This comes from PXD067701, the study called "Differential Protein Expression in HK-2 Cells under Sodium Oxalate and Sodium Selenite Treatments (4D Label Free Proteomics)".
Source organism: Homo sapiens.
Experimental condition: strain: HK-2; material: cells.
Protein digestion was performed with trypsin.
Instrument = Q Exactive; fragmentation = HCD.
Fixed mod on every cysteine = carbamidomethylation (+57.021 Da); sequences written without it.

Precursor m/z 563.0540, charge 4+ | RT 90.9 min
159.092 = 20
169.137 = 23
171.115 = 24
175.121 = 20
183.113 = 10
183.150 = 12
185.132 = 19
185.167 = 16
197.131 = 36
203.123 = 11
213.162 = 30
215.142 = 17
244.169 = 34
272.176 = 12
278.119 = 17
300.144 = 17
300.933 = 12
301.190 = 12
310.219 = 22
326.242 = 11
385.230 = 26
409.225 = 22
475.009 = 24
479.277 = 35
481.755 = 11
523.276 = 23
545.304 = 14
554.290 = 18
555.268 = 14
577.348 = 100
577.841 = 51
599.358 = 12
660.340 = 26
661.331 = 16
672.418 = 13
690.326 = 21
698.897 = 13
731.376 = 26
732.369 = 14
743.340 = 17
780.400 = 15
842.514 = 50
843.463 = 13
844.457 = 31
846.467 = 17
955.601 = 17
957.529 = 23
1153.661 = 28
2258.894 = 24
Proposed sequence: YNPMALYGSVPVLLAHNPHR (almost certain, 99%)
Explained intensity: 29%; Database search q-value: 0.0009; Species: Homo sapiens; Neutral mass: 2248.187 Da; Specificity: one end was not made by the enzyme; Order not shown by the fragments: Y1-N2, P3-L6, G8-V10, P11-V12, P18-H19
Annotation: 175.12 is y1, 409.23 is y3, 523.28 is y4, 660.34 is y5, 731.38 is y6, 844.46 is y7, 957.53 is y8, 479.28 is y8++, 1153.66 is y10, 385.23 is y10+++, 698.90 is y13++, 278.12 is b2, 690.33 is b6